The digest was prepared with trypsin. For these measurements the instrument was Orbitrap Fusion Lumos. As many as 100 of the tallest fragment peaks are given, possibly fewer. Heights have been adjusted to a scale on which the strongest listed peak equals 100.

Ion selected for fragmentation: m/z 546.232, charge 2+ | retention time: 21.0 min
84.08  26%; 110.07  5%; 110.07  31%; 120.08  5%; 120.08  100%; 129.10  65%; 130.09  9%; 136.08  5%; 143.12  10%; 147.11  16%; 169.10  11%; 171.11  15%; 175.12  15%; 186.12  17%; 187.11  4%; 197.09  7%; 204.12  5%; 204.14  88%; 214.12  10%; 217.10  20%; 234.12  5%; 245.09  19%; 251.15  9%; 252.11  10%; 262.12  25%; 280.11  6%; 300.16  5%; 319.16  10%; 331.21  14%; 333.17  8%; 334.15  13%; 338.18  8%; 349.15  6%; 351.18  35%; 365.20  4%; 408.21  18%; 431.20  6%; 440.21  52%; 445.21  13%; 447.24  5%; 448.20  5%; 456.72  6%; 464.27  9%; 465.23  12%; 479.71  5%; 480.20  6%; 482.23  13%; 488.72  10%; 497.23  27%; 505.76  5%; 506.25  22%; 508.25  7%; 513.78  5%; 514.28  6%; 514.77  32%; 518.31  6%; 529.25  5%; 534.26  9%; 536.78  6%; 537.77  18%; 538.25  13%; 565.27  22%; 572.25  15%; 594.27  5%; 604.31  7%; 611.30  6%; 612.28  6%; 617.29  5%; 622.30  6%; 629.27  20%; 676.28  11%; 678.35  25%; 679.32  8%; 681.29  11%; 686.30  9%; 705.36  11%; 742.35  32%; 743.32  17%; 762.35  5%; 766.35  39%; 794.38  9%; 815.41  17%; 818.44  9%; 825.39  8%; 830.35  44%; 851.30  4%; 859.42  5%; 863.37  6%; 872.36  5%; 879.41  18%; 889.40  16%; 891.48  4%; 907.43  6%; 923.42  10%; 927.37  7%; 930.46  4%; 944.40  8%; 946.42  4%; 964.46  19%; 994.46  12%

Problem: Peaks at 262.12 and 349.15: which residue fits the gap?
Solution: Gap of 87.03 observed, consistent with residue mass 87.03 for serine (S).

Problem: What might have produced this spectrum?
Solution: FNSGNSM(+15.99)YR - 99%

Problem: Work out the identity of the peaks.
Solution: imm F 120.08, imm Y 136.08, y1 175.12, a2 234.12, b2-17 245.09, b2 262.12, y2 338.18, b3 349.15, y4-64 508.25, y4 572.25, y5-64 622.30, y6-64 679.32, y5 686.30, y6 743.32, y7-64 766.35, y7 830.35, y8-17 927.37, y8 944.40